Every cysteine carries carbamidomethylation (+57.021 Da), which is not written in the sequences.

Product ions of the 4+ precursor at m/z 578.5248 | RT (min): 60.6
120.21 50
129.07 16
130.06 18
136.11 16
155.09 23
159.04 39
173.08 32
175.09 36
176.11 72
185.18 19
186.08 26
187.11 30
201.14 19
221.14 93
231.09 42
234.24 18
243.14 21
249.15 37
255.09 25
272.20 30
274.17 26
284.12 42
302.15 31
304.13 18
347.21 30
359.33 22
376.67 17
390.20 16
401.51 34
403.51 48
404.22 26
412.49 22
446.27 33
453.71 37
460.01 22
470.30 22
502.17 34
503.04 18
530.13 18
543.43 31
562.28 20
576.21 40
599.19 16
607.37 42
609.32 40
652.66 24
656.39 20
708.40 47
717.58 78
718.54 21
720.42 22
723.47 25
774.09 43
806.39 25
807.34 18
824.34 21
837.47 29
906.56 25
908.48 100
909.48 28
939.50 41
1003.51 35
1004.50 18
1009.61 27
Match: HHDGEFTIADGQPGEITM[Oxidation]ALR
Confidence: 99%
Modifications: oxidation on M18; Formula: C98H151N29O34S; Monoisotopic mass: 2310.0699 Da; Bonds covered: 11 of 20; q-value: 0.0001; From protein: Branched-chain-amino-acid aminotransferase (ilvE, A0R066); Position in protein: 326-346; Order taken from the database: H1-D3, G4-E5, F6-T7, I8-A9, G11-Q12, G14-E15, T17-M18, A19-L20
Ions assigned:
120.21 50 immonium F
129.07 16 n/a
130.06 18 n/a
136.11 16 n/a
155.09 23 n/a
159.04 39 n/a
173.08 32 n/a
175.09 36 y1+
176.11 72 n/a
185.18 19 n/a
186.08 26 n/a
187.11 30 n/a
201.14 19 n/a
221.14 93 n/a
231.09 42 n/a
234.24 18 n/a
243.14 21 n/a
249.15 37 n/a
255.09 25 n/a
272.20 30 n/a
274.17 26 n/a
284.12 42 n/a
302.15 31 n/a
304.13 18 y5++
347.21 30 n/a
359.33 22 y3+
376.67 17 n/a
390.20 16 b3+
401.51 34 n/a
403.51 48 n/a
404.22 26 n/a
412.49 22 n/a
446.27 33 n/a
453.71 37 n/a
460.01 22 n/a
470.30 22 n/a
502.17 34 n/a
503.04 18 n/a
530.13 18 n/a
543.43 31 n/a
562.28 20 b10++
576.21 40 b5+
599.19 16 n/a
607.37 42 y5+
609.32 40 n/a
652.66 24 y12++
656.39 20 n/a
708.40 47 n/a
717.58 78 n/a
718.54 21 n/a
720.42 22 y6+
723.47 25 n/a
774.09 43 n/a
806.39 25 b7-H2O+
807.34 18 n/a
824.34 21 b7+
837.47 29 n/a
906.56 25 y8+
908.48 100 n/a
909.48 28 n/a
939.50 41 n/a
1003.51 35 y9+
1004.50 18 y9+ isotope
1009.61 27 n/a

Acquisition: The analysed material came from Mycolicibacterium smegmatis. Sample details: material: whole cells; medium: Middlebrook 7H9; time: mid-exponential phase (OD600 0.8); genotype: nagA deletion mutant. Digestion of the proteins employed trypsin. Run on Orbitrap Fusion. Fragment tolerance: 0.5 m/z.